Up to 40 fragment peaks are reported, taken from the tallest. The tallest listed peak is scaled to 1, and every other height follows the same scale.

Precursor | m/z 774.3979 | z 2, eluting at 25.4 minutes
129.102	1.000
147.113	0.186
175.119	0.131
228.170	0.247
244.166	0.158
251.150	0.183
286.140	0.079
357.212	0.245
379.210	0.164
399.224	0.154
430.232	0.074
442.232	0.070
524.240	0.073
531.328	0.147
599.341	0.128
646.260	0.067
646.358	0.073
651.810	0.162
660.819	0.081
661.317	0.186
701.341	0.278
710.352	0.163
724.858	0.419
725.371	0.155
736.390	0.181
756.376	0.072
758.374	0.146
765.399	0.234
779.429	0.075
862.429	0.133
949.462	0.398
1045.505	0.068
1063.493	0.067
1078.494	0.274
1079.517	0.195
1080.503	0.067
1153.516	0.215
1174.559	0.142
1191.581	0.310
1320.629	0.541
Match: VKELESSEDRLDK [high, 99%]
Modified residues: none; Precursor mass error: -1.7 ppm; Share of listed intensity explained: 67%; Backbone bonds with an ion: 9 of 12; Source protein: Leucine zipper protein 1 (LUZP1, Q86V48); Position in protein: 162-174; Order not shown by the fragments: S7-E8, R10-D12
Interpreted peaks:
y1-H2O 129.10
y11 1320.63
y12^2+ 724.86
y8 949.46
y10 1191.58
b12^2+ 701.34
y9 1078.49
b2 228.17
b3 357.21
precursor-H2O^2+ 765.40
y1 147.11
y11-H2O^2+ 651.81
y4 531.33
y6-NH3 758.37
y10-NH3 1174.56
y7 862.43
b5 599.34
y11^2+ 660.82
y5 646.36
b7-NH3 756.38

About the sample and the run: Sample source (organism): Homo sapiens. The proteins underwent trypsin digestion. The peptide ions were fragmented by HCD.